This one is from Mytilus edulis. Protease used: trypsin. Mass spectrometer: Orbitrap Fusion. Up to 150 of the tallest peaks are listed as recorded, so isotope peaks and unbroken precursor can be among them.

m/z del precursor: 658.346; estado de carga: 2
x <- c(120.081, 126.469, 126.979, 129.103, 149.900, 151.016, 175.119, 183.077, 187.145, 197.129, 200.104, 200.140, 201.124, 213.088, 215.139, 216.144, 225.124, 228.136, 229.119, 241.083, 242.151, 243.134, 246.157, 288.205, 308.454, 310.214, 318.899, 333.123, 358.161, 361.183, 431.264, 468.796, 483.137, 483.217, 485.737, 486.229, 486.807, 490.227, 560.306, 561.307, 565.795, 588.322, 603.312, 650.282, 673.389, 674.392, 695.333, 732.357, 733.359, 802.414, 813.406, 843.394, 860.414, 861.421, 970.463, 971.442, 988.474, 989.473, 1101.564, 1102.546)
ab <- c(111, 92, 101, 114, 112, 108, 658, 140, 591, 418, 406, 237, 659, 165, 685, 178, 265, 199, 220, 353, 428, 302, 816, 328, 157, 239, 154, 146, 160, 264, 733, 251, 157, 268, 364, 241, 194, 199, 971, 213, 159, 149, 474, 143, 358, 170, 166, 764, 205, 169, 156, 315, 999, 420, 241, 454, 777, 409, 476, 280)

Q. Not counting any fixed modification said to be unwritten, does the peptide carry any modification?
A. Modifications to report: none.

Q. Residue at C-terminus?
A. Arginine [R].

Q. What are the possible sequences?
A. ITIQQELEDAR
Assignment confidence: 0.99

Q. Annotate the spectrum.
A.
y_1	175.119
a_2	187.145
b_2-H2O	197.129
b_2	215.139
b_2 13C	216.144
EL-H2O internal	225.124
IQ internal	242.151
EL internal	243.134
y_2	246.157
b_3-H2O	310.214
LED internal	358.161
y_3	361.183
y_8-H2O++	485.737
y_8-NH3++	486.229
y_4	490.227
y_5	603.312
y_6	732.357
y_6 13C	733.359
y_7-NH3	843.394
y_7	860.414
y_7 13C	861.421
y_8-H2O	970.463
y_8-NH3	971.442
y_8	988.474
y_8 13C	989.473
y_9	1101.564

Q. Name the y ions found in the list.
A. y1, y2, y3, y4, y5, y6, y7, y8 and y9.

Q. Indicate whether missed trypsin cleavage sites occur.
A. None.

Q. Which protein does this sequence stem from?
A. Paramyosin (MEDL_24660, A0A8S3RM96), residues 606 to 616.

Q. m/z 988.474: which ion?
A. That's y_8 at m/z 988.474, in other words the last 8 residues (QQELEDAR), charge 1+.